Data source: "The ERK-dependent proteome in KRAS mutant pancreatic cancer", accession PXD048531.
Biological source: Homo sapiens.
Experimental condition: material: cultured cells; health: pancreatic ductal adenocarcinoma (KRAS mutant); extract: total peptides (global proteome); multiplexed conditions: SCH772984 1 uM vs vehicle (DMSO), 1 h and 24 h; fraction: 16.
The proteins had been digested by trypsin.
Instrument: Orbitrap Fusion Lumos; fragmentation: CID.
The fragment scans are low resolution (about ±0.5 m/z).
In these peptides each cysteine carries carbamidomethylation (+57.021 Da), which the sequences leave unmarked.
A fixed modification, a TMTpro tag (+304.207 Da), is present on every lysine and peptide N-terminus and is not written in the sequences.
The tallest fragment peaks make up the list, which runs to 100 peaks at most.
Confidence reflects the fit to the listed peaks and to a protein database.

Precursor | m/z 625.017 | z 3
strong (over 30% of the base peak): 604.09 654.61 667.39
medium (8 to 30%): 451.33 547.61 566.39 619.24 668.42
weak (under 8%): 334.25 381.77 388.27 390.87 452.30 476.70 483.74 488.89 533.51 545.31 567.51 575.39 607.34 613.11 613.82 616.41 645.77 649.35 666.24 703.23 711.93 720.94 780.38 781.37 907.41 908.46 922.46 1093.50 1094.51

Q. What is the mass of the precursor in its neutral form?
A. Computed: 1872.029 Da. Method: (m/z − 1.00728) × 3.

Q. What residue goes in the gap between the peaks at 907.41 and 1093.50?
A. Subtraction gives 186.09, which matches the residue mass of tryptophan (W) (186.08).

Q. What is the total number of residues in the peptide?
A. Length: 10 residues.

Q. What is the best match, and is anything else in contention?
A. TSLDWWITDK (0.99)

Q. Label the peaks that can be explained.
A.
604.09  b7 2+
654.61  b8 2+
667.39  y3
547.61  b6 2+
566.39  y2
451.33  y1
619.24  parent-H2O 3+
668.42  y3 M+1
567.51  y2 M+1
907.41  b5
390.87  y4 2+
780.38  y4
711.93  b9 2+
649.35  y3-H2O
1093.50  b6
452.30  y1 M+1
1094.51  b6 M+1
908.46  b5 M+1
483.74  y5 2+
781.37  y4 M+1

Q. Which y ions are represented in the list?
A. y1, y2, y3, y4 and y5.

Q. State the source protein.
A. Lysosome membrane protein 2 (SCARB2, Q14108), residues 235 to 244.